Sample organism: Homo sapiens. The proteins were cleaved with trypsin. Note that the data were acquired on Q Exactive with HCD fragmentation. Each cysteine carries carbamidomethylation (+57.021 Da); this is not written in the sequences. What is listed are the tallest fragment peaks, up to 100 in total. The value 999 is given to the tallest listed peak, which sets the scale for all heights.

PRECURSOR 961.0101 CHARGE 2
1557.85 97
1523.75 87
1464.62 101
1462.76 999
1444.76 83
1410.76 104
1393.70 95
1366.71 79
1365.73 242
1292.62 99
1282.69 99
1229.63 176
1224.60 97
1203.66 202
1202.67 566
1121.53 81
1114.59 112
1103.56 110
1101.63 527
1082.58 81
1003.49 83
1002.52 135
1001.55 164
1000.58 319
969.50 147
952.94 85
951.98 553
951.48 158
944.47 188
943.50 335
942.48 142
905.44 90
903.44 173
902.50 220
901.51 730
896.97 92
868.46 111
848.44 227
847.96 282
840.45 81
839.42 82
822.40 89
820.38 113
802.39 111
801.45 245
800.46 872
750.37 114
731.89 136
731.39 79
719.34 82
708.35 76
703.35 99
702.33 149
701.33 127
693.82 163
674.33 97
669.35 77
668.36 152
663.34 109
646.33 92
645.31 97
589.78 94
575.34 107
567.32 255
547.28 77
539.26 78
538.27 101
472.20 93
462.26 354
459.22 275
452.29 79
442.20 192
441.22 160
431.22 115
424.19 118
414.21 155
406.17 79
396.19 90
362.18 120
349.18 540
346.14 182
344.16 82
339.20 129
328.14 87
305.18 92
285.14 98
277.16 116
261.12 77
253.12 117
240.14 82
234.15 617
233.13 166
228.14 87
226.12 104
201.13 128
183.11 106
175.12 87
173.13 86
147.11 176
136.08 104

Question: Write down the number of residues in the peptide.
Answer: Its length is 17 residues.

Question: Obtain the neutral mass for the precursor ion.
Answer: The neutral mass is 1920.006 Da, from (m/z − 1.00728) × 2.

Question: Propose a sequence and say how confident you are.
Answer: EPHFQSLLEAHDIVASK 0.95

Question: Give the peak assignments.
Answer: y1 +K at 147.11, y2 +S at 234.15, y3 +A at 305.18, y8 at 840.45, y9 +E at 969.50, y10 +L at 1082.58, y12 +SL at 1282.69, y13 +Q at 1410.76, y14 +F at 1557.85, y15++ +H at 847.96, b7 at 839.42, b11++ at 645.31, y9-H2O at 951.48, b3-H2O at 346.14, b12-H2O++ at 693.82, b13-H2O++ at 750.37, p-H2O++ at 951.98

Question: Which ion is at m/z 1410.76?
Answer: The ion y13 gives the peak at m/z 1410.76; it corresponds to the last 13 residues (QSLLEAHDIVASK), charge 1+.

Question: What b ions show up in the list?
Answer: b7 and b11.

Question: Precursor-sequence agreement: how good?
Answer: Expected m/z 960.9943; deviation +16.4 ppm.

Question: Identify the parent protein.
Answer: Protein PALS2 (PALS2, Q9NZW5), residues 86 to 102.